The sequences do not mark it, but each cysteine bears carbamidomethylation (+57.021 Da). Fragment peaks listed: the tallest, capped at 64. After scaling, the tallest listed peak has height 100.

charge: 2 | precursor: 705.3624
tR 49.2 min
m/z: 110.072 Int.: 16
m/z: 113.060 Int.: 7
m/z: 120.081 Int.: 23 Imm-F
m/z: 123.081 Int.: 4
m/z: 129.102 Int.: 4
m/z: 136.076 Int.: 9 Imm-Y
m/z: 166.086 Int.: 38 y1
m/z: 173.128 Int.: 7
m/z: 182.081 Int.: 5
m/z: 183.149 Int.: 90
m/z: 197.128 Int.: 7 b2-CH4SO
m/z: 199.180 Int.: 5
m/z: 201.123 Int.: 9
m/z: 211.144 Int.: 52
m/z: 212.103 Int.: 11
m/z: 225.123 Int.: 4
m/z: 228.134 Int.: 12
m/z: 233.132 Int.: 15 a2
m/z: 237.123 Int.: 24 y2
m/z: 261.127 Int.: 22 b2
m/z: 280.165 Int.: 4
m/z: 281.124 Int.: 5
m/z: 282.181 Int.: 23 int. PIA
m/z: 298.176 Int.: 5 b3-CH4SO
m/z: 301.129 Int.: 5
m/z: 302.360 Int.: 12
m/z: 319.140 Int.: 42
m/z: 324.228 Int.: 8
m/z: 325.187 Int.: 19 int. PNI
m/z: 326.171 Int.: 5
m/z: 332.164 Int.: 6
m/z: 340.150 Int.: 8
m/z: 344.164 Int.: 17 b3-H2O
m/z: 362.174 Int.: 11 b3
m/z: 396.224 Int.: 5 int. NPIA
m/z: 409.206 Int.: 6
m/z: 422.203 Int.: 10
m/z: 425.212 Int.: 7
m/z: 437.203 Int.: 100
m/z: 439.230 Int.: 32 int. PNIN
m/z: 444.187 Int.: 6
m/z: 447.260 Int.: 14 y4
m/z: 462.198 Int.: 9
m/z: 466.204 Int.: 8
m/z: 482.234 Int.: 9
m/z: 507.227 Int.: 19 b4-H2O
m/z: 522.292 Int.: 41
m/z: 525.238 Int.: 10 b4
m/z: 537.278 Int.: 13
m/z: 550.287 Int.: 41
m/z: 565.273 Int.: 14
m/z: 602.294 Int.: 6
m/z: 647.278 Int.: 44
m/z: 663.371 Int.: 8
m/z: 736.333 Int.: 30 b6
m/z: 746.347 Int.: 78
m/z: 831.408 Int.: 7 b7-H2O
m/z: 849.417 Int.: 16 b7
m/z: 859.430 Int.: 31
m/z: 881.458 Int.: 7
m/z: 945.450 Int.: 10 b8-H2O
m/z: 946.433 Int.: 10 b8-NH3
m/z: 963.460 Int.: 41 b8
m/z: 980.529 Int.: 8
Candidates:
  M(+15.99)LTYPNINPIAF, very strong, 99%
Modifications: oxidation on M1
Calculated monoisotopic mass: 1408.7061 Da
Error: +3.0 ppm
Cleavages seen: 8 of 11
Species: Legionella pneumophila
Order not shown by the fragments: M1-L2, P5-N6, P9-I10

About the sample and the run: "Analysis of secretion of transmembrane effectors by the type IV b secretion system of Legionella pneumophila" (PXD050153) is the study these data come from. Species: Legionella pneumophila. The digesting enzyme was trypsin. Instrument used: Q Exactive. Fragmentation used: HCD.